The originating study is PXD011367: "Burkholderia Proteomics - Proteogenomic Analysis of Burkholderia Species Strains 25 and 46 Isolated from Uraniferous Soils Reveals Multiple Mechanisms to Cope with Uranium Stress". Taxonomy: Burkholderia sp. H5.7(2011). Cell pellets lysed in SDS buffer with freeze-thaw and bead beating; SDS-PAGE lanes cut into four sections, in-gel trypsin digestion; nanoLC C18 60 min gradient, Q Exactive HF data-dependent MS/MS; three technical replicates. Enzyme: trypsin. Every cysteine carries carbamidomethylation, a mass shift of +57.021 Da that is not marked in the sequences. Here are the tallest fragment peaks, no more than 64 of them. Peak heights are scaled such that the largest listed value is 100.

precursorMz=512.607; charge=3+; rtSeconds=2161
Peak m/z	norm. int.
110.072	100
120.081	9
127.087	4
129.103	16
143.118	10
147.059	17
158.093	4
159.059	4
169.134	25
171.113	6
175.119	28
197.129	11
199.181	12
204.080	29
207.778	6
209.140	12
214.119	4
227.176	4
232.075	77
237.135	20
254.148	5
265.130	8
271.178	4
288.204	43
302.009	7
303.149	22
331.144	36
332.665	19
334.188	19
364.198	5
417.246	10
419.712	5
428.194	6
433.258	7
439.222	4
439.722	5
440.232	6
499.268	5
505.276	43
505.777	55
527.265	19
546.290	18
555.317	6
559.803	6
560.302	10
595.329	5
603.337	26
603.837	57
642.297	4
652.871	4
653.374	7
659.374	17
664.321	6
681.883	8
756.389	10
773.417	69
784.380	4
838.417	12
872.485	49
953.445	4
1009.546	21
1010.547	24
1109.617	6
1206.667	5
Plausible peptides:
#1 MPAGAVHVTTAGPAGAK 90%
Modifications: none
Monoisotopic mass: 1534.7926 Da
Matched intensity: 40%
Bond coverage: 4 of 16
From protein: Cupin domain protein (DM43_4114, A0AA88Z3R5)
Measured neutral mass: 1534.799 Da
Explained peaks: y9 = 773.417, y10 = 872.485, y11 = 1009.546, y11^2 = 505.276, b5 = 428.194, b6 = 527.265, b7 = 664.321, b7^2 = 332.665, y1-H2O = 129.103, y9-NH3 = 756.389, a6 = 499.268, H immonium = 110.072, y11^2+i = 505.777, y11+i = 1010.547